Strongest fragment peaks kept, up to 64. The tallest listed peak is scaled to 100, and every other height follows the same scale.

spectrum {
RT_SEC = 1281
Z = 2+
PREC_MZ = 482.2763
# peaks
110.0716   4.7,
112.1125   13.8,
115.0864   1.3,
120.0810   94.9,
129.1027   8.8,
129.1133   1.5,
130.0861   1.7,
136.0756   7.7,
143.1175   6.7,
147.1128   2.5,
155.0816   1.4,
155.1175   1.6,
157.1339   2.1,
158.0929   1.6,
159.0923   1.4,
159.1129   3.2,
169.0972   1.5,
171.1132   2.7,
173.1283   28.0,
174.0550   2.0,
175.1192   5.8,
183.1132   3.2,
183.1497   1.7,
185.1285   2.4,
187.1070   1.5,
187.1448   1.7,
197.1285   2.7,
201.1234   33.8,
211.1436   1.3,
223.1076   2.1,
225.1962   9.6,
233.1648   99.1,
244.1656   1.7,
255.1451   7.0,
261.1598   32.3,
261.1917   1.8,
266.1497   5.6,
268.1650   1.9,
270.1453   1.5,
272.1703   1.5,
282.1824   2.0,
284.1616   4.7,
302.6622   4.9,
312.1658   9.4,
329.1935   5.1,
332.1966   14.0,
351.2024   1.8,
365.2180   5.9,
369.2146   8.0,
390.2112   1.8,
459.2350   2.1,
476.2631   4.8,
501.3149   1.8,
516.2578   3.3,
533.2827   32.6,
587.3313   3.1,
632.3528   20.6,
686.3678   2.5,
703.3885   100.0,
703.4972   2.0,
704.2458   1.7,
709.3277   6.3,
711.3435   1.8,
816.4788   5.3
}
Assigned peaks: [(120.0810, "immonium F"), (129.1133, "immonium R"), (143.1175, "int AV-28"), (155.0816, "int GP"), (157.1339, "int IA-28"), (158.0929, "y1-17"), (171.1132, "int AV"), (175.1192, "y1"), (185.1285, "int IA"), (233.1648, "a2"), (255.1451, "y2-17"), (261.1598, "b2"), (272.1703, "y2"), (312.1658, "y3-17"), (329.1935, "y3"), (332.1966, "b3"), (459.2350, "y4-17"), (476.2631, "y4"), (516.2578, "y5-17"), (533.2827, "y5"), (632.3528, "y6"), (686.3678, "y7-17"), (703.3885, "y7"), (816.4788, "y8")]
What it could be: {"FIAVGFGPR": "very strong, 99%"}
PTMs: none; Molecular formula: C47H70N12O10; Monoisotopic mass: 962.5338 Da; From protein: Thylakoid lumenal 29 kDa protein, chloroplastic (LOC100831503, I1J1F2); Position in protein: 276-284; Organism: Brachypodium distachyon; Order taken from the database: none

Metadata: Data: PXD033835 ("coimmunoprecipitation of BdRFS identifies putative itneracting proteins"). Taxonomy: Brachypodium distachyon. Digestion of the proteins employed trypsin. Instrument: Q Exactive HF; fragmentation: HCD.